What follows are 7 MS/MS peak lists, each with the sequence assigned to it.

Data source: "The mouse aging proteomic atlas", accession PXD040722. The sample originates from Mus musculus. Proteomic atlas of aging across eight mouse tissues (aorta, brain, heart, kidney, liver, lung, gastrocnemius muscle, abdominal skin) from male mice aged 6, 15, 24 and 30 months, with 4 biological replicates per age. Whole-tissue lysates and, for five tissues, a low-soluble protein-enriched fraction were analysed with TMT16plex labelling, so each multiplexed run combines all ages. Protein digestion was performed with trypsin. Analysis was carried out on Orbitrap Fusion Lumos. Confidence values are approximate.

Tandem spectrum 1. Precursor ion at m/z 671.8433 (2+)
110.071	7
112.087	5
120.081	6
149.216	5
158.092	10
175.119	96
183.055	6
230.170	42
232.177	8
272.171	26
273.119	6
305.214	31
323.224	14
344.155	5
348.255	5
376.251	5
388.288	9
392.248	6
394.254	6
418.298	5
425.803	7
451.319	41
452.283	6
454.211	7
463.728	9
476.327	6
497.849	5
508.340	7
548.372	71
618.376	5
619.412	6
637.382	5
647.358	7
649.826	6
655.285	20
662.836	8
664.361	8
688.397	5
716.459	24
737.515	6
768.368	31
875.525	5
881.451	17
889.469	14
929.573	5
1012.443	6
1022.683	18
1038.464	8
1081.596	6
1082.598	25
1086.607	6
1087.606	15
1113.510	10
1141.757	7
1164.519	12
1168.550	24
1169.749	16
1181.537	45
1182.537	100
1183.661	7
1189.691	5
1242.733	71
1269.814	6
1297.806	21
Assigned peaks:
y1 +R	175.119
y6	688.397
y9 +GGS	889.469
b1 +[+304.2071]-C[+45.9877]	454.211
b4 +GGS	655.285
b5 +L	768.368
b6 +L	881.451
y1-NH3	158.092
y2-NH3	273.119
y3-NH3	344.155
p-H2O++	662.836
R-NH3 immonium	112.087
cleaved tag	305.214
Top candidate: [+304.2071]-C[+45.9877]GGSLLTADR (fairly confident)
Protein's organism: Mus musculus

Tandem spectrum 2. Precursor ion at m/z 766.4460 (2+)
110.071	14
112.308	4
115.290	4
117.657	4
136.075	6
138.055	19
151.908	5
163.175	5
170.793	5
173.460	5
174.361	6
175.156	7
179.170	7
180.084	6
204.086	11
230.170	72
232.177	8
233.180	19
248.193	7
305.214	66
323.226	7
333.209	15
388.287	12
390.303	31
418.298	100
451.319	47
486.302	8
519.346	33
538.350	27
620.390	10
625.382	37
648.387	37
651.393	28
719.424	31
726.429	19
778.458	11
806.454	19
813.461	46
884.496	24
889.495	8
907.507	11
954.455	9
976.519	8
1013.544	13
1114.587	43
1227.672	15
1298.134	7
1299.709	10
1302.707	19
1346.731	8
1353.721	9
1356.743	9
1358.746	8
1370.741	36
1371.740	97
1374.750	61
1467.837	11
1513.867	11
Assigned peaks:
y1 +K(+304.21)	451.319
y2 +S	538.350
y3 +S	625.382
y4 +T	726.429
y5 +S	813.461
y6 +A	884.496
y7 +E	1013.544
y8 +T	1114.587
b1 +(+304.21)-L	418.298
b2 +T	519.346
b3 +E	648.387
b4 +A	719.424
b5 +S	806.454
b6 +T	907.507
b6-H2O	889.495
b7-H2O	976.519
a1	390.303
a3	620.390
a5	778.458
cleaved tag	305.214
Top candidate: (+304.21)-LTEASTSSK(+304.21) (confident)
Formula: C53[13C]14H116N12[15N]4O23
Precursor error: +1.6 ppm
Protein's organism: Mus musculus
Order taken from the database: none

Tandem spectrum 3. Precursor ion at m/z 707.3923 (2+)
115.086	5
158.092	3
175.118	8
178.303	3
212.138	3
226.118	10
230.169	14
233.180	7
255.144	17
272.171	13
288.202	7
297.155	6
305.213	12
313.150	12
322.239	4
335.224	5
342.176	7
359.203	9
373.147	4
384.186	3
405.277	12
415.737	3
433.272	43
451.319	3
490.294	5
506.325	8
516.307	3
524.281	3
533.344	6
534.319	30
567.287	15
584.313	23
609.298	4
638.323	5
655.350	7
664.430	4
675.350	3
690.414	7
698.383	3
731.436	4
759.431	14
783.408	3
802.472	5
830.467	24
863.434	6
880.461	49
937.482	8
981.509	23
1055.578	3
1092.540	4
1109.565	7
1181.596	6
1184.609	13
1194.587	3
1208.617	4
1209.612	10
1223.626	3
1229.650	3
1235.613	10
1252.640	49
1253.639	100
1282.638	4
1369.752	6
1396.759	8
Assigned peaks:
y1 +R	175.118
y2 +P	272.171
y3 +S	359.203
y5 +PQ	584.313
y6 +A	655.350
y7 +Q	783.408
y8 +P	880.461
y9 +T	981.509
b1 +(+304.21)-Q	433.272
b2 +T	534.319
b4 +PQ	759.431
b5 +A	830.467
b7 +PQ	1055.578
y1-NH3	158.092
y2-NH3	255.144
y3-NH3	342.176
y5-NH3	567.287
y6-NH3	638.323
y8-NH3	863.434
b2-H2O	516.307
a1	405.277
a2	506.325
a4	731.436
a5	802.472
p-H2O++	698.383
internal PQ	226.118
internal PQA	297.155
internal PQS	313.150
internal APQS	384.186
internal PQAPQS	609.298
cleaved tag	305.213
Top candidate: (+304.21)-QTPQAPQSPR (confident)
Formula: C54[13C]7H101N17[15N]2O19
Precursor error: +0.3 ppm
Protein's organism: Mus musculus
Order taken from the database: P6-Q7

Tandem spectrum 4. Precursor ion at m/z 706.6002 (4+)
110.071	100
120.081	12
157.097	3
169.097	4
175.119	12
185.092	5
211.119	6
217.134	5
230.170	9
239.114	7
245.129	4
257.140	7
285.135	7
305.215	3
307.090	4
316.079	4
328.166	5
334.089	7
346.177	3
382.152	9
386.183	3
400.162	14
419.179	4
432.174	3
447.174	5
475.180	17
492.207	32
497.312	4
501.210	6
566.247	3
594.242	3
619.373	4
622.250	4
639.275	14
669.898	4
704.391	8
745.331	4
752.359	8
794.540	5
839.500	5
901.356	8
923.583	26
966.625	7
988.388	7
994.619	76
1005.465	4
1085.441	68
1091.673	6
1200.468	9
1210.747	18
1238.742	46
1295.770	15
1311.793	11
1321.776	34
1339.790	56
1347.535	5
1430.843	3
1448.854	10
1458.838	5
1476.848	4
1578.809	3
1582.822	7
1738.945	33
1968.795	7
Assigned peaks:
y1 +R	175.119
y4 +PAC[+45.9877]	492.207
y5 +F	639.275
y6 +L	752.359
y7 +C[+45.9877]	901.356
y8 +S	988.388
y9 +P	1085.441
y10 +D	1200.468
y11 +F	1347.535
b2 +[+304.2071]-GK[+304.2071]	794.540
b3 +E	923.583
b4 +A	994.619
b5 +P	1091.673
b6 +F	1238.742
b7 +T	1339.790
b8 +H	1476.848
b10 +FD	1738.945
y2-NH3	307.090
y4-NH3	475.180
y5-NH3	622.250
b7-H2O	1321.776
b8-H2O	1458.838
a4	966.625
a6	1210.747
a7	1311.793
a8	1448.854
internal PS-CO	157.097
internal AP	169.097
internal PS	185.092
internal TH-CO	211.119
internal PF-CO	217.134
internal TH	239.114
internal PF	245.129
internal HF-CO	257.140
internal HF	285.135
internal PSC[+45.9877]-H2O	316.079
internal PFT-H2O	328.166
internal PSC[+45.9877]	334.089
internal PFT	346.177
internal FTH	386.183
internal HFD	400.162
internal PSC[+45.9877]L	447.174
internal THFD	501.210
internal PSC[+45.9877]LF	594.242
internal PFTHFD	745.331
H immonium	110.071
F immonium	120.081
cleaved tag	305.215
Top candidate: [+304.2071]-GK[+304.2071]EAPFTHFDPSC[+45.9877]LFPAC[+45.9877]R (fairly confident)
Protein's organism: Mus musculus

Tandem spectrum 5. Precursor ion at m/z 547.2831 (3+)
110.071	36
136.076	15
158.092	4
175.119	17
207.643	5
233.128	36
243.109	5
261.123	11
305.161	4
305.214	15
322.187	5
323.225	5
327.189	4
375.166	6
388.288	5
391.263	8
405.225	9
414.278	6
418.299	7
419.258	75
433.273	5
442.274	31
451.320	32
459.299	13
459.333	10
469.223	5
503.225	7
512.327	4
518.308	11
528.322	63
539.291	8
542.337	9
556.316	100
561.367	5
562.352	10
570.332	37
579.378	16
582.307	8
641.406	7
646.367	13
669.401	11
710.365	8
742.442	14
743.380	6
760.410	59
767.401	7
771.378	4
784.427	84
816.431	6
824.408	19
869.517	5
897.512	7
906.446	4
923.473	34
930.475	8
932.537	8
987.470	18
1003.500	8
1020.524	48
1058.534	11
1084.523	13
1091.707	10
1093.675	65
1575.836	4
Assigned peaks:
y1 +R	175.119
y2 +F	322.187
y3 +M(+15.99)	469.223
y4 +I	582.307
y5 +Q	710.365
y6 +N	824.408
y7 +Y	987.470
y8 +P	1084.523
b1 +(+304.21)-N	419.258
b2 +H	556.316
b3++ +P	327.189
b4 +Y	816.431
b5 +N	930.475
b6 +Q	1058.534
y1-NH3	158.092
y2-NH3	305.161
y3-CH4SO	405.225
y4-CH4SO	518.308
y5-CH4SO	646.367
y6-CH4SO	760.410
y7-CH4SO	923.473
y8-CH4SO	1020.524
b2-NH3	539.291
a1	391.263
a2	528.322
internal PYN	375.166
internal PYNQ	503.225
H immonium	110.071
Y immonium	136.076
cleaved tag	305.214
Top candidate: (+304.21)-NHPYNQIM(+15.99)FR (confident)
Formula: C67[13C]7H111N19[15N]2O19S
Precursor error: +0.8 ppm
Protein's organism: Mus musculus
Order taken from the database: none

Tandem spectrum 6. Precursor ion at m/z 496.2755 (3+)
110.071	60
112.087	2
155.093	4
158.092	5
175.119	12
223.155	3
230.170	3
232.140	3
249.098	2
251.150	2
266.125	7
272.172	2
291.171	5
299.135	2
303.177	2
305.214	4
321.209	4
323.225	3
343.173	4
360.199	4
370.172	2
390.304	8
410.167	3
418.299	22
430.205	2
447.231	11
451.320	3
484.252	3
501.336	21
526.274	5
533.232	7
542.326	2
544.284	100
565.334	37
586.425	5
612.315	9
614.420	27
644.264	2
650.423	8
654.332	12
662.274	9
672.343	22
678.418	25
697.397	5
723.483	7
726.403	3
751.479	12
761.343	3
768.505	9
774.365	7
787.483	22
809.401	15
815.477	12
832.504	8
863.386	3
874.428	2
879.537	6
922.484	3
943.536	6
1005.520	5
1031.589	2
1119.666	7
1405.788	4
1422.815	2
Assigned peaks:
y1 +R	175.119
y3 +GA	303.177
y4 +G	360.199
y5 +S	447.231
y6 +P	544.284
y7 +Q	672.343
y8 +H	809.401
y9 +I	922.484
b1 +(+304.21)-I	418.299
b2 +M(+15.99)	565.334
b3 +I	678.418
b4 +H	815.477
b5 +Q	943.536
y1-NH3	158.092
y4-NH3	343.173
y5-NH3	430.205
y6-H2O	526.274
y7-H2O	654.332
y10-CH4SO	1005.520
b2-CH4SO	501.336
b3-CH4SO	614.420
b4-CH4SO	751.479
b5-CH4SO	879.537
a1	390.304
a3	650.423
a4	787.483
internal IH-CO	223.155
internal IH	251.150
internal HQ	266.125
internal PSGG	299.135
internal QPSG	370.172
H immonium	110.071
R-NH3 immonium	112.087
cleaved tag	305.214
Top candidate: (+304.21)-IM(+15.99)IHQPSGGAR (confident)
Formula: C57[13C]7H108N18[15N]2O18S
Precursor error: -0.0 ppm
Protein's organism: Mus musculus
Order taken from the database: G9-A10

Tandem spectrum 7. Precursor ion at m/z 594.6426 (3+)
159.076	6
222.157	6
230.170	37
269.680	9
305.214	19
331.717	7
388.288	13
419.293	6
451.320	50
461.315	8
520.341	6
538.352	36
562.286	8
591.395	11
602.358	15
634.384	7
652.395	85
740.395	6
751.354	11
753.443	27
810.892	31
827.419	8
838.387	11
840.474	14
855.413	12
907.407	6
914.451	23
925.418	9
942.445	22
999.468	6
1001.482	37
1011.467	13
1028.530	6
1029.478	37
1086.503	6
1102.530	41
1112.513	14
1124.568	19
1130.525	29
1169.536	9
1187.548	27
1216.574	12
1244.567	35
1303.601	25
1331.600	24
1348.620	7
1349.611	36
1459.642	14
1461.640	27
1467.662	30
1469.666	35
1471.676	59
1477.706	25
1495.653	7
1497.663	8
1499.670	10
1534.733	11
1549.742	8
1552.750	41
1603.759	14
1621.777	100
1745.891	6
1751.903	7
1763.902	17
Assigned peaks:
y1 +K[+304.2071]	451.320
y2 +S	538.352
y2++	269.680
y4 +GG	652.395
y5 +T	753.443
y6 +S	840.474
b1 +[+304.2071]-R	461.315
b5	855.413
b6 +S	942.445
b7 +S	1029.478
b8 +T	1130.525
b9 +G	1187.548
b10 +G	1244.567
b11 +S	1331.600
y2-H2O	520.341
y4-H2O	634.384
y11-H2O	1303.601
b3-NH3	602.358
b4-NH3	751.354
b5-NH3	838.387
b6-NH3	925.418
b7-H2O	1011.467
b8-H2O	1112.513
b9-H2O	1169.536
a3	591.395
a5	827.419
a6	914.451
a7	1001.482
a8	1102.530
a10	1216.574
internal AS	159.076
cleaved tag	305.214
Top candidate: [+304.2071]-RASC[+45.9877]SSSTGGSK[+304.2071] (fairly confident)
Protein's organism: Mus musculus